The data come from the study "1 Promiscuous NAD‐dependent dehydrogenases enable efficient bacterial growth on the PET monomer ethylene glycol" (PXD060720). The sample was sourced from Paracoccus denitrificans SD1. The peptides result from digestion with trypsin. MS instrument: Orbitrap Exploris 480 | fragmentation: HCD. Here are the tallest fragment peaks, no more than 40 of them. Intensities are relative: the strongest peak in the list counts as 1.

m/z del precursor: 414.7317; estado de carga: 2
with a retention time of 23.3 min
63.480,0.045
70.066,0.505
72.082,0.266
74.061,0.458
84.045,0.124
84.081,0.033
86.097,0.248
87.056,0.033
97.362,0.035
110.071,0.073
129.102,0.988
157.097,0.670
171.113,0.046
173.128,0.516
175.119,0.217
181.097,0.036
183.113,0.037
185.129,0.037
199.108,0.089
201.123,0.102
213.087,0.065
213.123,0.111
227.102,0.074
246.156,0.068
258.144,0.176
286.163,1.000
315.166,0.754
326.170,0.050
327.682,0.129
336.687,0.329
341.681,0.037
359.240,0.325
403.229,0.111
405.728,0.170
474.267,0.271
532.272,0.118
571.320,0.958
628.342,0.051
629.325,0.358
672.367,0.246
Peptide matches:
1. GVTPDIAR | favoured
2. GVTPDLAR | outside chance
The I/L forms fit the peaks equally well.
What each peak is (best match): 70.07 (imm P), 72.08 (imm V), 74.06 (imm T), 86.10 (imm L/I), 129.10 (a_2), 157.10 (b_2), 171.11 (int. TP-CO), 173.13 (int. VT-CO), 175.12 (y_1), 181.10 (int. TP-H2O), 183.11 (int. VT-H2O), 185.13 (int. IA), 199.11 (int. TP), 201.12 (int. VT), 213.09 (int. PD), 246.16 (y_2), 258.14 (b_3), 286.16 (y_5^2), 326.17 (int. PDI), 327.68 (y_6-H2O^2), 336.69 (y_6^2), 359.24 (y_3), 405.73 (prec-H2O^2), 474.27 (y_4), 571.32 (y_5), 672.37 (y_6)